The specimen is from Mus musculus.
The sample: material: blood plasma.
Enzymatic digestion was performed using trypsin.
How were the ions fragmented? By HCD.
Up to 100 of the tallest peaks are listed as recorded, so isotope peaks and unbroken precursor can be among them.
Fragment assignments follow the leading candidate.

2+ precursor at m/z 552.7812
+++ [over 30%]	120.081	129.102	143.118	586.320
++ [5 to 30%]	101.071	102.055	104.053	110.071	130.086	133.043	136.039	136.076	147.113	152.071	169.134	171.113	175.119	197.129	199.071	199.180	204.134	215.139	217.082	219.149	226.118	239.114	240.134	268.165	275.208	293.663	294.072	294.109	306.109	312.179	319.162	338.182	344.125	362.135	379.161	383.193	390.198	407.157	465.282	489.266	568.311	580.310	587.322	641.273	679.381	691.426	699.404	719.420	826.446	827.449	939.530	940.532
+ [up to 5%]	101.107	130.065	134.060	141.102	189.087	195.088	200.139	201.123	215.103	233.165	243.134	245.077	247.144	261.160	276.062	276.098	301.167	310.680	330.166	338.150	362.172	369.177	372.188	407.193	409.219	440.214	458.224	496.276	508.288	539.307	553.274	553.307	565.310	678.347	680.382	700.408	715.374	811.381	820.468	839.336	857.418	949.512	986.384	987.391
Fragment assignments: y1 147.113, y3 390.198, b2 201.123, b3 330.166, b4 458.224, b5 586.320, b5^2 293.663, y1-18 129.102, y1-17 130.086, y3-18 372.188, b4-18 440.214, b5-18 568.311, immonium Q 101.071, immonium K 101.107, immonium E 102.055, b5 M+1 587.322
Likeliest peptide: SIEQKEENK
Estimated confidence: highly likely, 95%
Mods: none
Precursor mass error: +1.8 ppm
Bond coverage: 6 of 8
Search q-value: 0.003
Protein: 14-3-3 protein epsilon (Ywhae, P62259)
Residues: 65-73
Protein's organism: Mus musculus
Measured neutral mass: 1103.548 Da
Order taken from the database: S1-I2, E7-N8